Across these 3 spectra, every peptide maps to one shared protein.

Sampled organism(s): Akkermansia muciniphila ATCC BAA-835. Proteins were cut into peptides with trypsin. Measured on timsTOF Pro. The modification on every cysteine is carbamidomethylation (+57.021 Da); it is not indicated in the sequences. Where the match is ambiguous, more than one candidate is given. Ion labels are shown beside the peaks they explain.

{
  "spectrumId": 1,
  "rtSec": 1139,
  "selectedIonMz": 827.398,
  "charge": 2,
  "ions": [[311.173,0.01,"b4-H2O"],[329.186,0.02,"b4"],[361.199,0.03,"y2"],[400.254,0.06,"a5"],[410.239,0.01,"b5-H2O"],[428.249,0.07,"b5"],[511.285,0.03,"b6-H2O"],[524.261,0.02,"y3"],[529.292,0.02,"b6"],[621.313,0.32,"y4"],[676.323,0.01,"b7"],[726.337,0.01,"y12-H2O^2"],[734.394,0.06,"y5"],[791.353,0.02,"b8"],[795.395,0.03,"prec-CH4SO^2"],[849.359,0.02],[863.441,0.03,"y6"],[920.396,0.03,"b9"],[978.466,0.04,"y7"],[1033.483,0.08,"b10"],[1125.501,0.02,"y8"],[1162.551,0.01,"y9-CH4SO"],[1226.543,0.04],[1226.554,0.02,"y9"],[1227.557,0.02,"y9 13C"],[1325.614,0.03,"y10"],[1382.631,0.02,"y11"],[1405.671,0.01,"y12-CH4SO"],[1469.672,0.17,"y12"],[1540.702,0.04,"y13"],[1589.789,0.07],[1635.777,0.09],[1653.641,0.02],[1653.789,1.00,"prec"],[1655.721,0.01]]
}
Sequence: LASGVTM[Oxidation]DELPYWR
Estimated confidence: high, 99%

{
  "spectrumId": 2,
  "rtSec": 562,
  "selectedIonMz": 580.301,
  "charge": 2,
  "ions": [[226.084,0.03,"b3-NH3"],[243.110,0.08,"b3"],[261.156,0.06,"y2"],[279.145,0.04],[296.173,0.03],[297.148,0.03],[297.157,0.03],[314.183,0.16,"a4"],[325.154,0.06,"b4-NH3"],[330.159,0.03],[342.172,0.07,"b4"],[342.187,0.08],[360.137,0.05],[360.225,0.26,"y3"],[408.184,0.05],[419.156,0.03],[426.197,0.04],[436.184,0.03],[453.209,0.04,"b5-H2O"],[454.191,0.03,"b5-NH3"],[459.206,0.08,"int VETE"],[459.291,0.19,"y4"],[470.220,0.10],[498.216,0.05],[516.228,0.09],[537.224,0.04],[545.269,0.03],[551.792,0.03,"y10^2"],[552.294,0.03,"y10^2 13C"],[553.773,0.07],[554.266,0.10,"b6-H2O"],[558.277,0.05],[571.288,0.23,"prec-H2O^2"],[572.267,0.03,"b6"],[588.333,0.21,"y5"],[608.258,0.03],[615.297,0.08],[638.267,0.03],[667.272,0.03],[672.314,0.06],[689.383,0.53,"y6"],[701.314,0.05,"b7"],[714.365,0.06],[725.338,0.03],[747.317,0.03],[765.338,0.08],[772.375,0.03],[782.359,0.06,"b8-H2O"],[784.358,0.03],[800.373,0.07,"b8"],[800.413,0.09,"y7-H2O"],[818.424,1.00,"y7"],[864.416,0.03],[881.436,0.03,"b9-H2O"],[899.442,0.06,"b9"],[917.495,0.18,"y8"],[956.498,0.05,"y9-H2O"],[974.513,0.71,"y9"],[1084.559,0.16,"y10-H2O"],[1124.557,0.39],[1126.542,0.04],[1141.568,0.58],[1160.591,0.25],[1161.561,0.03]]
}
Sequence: GQGVETEVVNK
Estimated confidence: high, 99%

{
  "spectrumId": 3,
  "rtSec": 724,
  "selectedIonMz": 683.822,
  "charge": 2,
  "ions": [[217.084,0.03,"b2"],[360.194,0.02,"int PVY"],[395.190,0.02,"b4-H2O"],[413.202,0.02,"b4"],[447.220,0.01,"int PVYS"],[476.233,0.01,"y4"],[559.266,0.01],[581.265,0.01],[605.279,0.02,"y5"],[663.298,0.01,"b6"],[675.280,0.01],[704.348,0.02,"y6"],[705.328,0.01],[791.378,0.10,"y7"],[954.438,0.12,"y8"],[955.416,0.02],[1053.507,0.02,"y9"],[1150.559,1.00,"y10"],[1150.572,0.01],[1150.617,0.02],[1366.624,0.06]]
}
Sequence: SEPVYSVEEAEK
Estimated confidence: high, 99%

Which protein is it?
Carbamoyl phosphate synthase large chain (carB, B2UPH5).

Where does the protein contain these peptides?
SEPVYSVEEAEK (146-157), LASGVTMDELPYWR (325-338), GQGVETEVVNK (975-985).

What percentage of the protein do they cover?
Sequence coverage is 3% (37 of 1064 residues).